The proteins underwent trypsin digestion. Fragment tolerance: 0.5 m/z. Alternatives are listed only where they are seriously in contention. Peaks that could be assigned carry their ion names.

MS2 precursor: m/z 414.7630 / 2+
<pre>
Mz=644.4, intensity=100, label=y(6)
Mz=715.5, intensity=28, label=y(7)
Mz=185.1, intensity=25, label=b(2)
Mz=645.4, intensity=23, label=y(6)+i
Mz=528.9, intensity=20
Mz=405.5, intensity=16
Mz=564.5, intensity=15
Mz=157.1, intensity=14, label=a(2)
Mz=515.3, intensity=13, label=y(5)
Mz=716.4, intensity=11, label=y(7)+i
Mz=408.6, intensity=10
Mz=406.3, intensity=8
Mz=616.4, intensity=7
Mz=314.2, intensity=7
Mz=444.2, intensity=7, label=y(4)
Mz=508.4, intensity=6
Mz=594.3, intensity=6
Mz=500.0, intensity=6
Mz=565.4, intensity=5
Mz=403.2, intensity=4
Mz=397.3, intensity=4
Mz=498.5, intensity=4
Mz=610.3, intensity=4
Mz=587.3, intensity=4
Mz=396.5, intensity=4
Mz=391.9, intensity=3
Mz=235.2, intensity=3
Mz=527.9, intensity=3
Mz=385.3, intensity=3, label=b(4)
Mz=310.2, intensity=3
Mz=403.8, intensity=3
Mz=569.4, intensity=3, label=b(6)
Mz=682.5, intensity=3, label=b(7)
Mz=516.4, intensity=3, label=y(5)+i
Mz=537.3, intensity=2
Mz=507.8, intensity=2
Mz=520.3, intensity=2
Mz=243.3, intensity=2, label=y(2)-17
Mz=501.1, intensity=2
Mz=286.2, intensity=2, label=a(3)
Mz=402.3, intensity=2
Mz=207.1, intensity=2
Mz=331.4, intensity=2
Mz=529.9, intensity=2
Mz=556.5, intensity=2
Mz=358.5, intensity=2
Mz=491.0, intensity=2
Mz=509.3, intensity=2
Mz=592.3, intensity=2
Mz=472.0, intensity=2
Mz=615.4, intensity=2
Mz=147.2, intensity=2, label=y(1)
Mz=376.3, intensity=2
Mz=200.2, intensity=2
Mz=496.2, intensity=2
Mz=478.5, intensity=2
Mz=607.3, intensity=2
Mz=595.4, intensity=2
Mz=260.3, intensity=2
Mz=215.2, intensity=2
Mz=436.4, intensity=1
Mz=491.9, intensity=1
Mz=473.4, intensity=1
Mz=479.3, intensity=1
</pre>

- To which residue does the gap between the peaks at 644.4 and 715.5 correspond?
  Subtraction gives 71.1, which matches the residue mass of alanine (A) (71.0).

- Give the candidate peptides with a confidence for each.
  IAEALALK (0.99)

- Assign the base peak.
  The ion y(6) accounts for m/z 644.4: the last 6 residues (EALALK), charge 1+.